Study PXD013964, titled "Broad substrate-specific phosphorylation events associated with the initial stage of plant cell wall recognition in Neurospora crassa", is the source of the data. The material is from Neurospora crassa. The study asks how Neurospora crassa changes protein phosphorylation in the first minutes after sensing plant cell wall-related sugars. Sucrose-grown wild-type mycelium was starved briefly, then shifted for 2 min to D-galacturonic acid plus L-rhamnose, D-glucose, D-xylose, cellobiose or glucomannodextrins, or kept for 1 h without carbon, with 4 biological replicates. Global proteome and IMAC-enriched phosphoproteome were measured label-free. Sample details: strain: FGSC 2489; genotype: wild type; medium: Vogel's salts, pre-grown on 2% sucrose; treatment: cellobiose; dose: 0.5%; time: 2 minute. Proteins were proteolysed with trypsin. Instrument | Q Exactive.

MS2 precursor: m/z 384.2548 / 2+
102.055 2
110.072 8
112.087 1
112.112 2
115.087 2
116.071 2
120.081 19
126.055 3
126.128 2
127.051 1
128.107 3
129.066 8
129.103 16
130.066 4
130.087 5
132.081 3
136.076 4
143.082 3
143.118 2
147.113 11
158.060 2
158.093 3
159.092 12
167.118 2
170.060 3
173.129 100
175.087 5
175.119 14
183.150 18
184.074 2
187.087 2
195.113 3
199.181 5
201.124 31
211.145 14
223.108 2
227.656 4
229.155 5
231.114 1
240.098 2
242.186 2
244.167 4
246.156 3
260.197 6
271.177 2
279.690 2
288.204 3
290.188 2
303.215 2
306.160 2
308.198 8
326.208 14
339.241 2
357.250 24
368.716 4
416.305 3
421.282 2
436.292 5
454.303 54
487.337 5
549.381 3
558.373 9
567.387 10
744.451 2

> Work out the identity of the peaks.
y1 +K 147.113
y2 +L 260.197
y3 +P 357.250
y4 +P 454.303
y4++ 227.656
y5 +L 567.387
b2 +SL 201.124
y1-H2O 129.103
y1-NH3 130.087
y2-H2O 242.186
y3-H2O 339.241
y4-H2O 436.292
a2 173.129
internal-PP-CO 167.118
internal-LP-CO 183.150
internal-PP 195.113
internal-LP 211.145
internal-LPP 308.198
internal-LLPP 421.282

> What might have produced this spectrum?
SLLPPLK
Confidence: 99%

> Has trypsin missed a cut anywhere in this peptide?
None were missed.

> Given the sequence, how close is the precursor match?
Compared with the calculated m/z (384.2549), the error amounts to -0.3 ppm.

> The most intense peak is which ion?
m/z 173.129 corresponds to a2, i.e. the first 2 residues (SL), charge 1+, minus CO.

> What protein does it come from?
Chorismate synthase aro-2 (aro-2, Q12640), residues 401 to 407 (shared; other genes: 1).